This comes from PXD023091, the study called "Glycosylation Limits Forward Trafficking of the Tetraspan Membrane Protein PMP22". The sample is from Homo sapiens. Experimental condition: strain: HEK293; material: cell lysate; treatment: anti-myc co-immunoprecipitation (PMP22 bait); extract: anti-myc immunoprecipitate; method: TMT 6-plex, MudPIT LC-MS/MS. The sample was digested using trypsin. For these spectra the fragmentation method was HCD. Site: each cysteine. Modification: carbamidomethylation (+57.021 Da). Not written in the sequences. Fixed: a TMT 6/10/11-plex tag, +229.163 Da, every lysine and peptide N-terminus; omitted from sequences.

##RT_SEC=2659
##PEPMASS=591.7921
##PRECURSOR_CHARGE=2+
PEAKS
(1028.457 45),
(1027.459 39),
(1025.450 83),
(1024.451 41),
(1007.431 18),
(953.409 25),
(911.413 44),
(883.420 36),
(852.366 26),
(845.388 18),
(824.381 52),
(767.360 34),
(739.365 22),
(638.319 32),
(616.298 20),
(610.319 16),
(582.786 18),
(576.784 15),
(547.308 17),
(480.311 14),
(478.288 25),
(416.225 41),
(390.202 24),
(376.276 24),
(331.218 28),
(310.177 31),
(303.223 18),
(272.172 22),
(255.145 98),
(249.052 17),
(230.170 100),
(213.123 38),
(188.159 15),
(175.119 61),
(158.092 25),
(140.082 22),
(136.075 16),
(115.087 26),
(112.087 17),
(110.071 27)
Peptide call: TFCEGSPR - 0.99
Molecular formula: C47[13C]4H80N13[15N]O16S
Matched intensity: 55%
Backbone bonds with an ion: 7 of 7
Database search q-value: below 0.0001
Species: Homo sapiens
Order not fixed by the main ion series: none
Labelled peaks: 112.087 immonium R-NH3; 158.092 y1-NH3; 175.119 y1; 230.170 cleaved tag; 255.145 y2-NH3; 272.172 y2; 303.223 a1; 331.218 b1; 416.225 y4; 478.288 b2; 582.786 precursor-H2O²⁺; 610.319 a3; 638.319 b3; 739.365 a4; 767.360 b4; 824.381 b5; 852.366 y7; 883.420 a6; 911.413 b6